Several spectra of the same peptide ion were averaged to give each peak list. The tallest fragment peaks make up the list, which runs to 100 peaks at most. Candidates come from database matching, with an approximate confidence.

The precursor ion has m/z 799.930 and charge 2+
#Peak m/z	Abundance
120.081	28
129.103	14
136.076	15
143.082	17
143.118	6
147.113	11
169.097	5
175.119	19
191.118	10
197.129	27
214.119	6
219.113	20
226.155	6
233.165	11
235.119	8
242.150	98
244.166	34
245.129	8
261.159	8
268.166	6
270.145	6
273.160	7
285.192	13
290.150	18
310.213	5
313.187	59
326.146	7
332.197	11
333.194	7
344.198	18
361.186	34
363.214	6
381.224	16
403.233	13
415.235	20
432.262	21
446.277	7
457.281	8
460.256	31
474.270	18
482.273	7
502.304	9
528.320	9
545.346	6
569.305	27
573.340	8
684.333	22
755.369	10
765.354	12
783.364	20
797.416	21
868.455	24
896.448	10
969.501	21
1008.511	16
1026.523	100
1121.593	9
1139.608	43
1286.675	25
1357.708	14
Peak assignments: y(1) = 147.113 | y(2) = 244.166 | y(3) = 381.224 | y(4) = 482.273 | y(5) = 569.305 | y(6) = 684.333 | y(7) = 797.416 | y(8) = 868.455 | y(9) = 969.501 | y(10) = 1026.523 | y(11) = 1139.608 | y(12) = 1286.675 | y(13) = 1357.708 | b(2) = 143.082 | b(3) = 242.150 | b(4) = 313.187 | b(5) = 460.256 | b(6) = 573.340 | y(1)-H2O = 129.103 | y(2)-H2O = 226.155 | y(3)-H2O = 363.214 | y(10)-H2O = 1008.511 | y(11)-H2O = 1121.593 | a(4) = 285.192 | a(5) = 432.262 | a(6) = 545.346 | AF-CO internal = 191.118 | AF internal = 219.113 | FL-CO internal = 233.165 | HP internal = 235.119 | FL internal = 261.159 | STH internal = 326.146 | AFL internal = 332.197 | Imm-F = 120.081
Peptide candidates:
* AAVAFLGTAIDSTHPK (99%)
Modifications: none | Elemental formula: C72H115N19O22 | Matched intensity: 70% | Stretches of unproven order: none

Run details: Sample: Escherichia coli. The data were collected using HCD fragmentation.